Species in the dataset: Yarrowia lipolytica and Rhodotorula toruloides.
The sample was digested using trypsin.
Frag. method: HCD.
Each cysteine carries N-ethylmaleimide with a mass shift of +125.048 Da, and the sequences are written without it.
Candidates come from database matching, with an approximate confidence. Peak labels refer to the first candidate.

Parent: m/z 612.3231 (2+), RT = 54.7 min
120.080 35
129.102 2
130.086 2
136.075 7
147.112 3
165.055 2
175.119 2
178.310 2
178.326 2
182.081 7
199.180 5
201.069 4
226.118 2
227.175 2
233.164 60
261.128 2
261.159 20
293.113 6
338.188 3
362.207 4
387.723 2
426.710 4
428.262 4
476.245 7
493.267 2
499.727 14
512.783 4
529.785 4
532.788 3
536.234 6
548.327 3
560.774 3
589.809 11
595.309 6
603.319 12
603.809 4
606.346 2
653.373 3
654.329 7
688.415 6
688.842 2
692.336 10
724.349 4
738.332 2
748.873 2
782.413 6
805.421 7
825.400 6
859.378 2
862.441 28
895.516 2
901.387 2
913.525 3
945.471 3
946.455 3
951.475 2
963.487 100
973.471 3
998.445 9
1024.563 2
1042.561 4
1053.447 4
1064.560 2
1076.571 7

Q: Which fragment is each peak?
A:
y(1) 182.081
y(4) 536.234
y(5) 692.336
y(6) 805.421
y(7) 862.441
y(8) 963.487
y(9) 1076.571
b(2) 261.159
b(3) 362.207
b(6) 688.415
b(8) 913.525
b(9) 1042.561
y(2)-H2O 293.113
y(8)-H2O 945.471
y(8)-NH3 946.455
y(9)-H2O^2 529.785
b(8)-H2O 895.516
b(9)-H2O 1024.563
b(9)-H2O^2 512.783
a(2) 233.164
precursor-H2O^2 603.319
precursor-NH3^2 603.809
int PQ 226.118
int TGIR 428.262
imm. F 120.080
imm. Y 136.075

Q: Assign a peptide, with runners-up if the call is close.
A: FLTGIRPQEY (99%)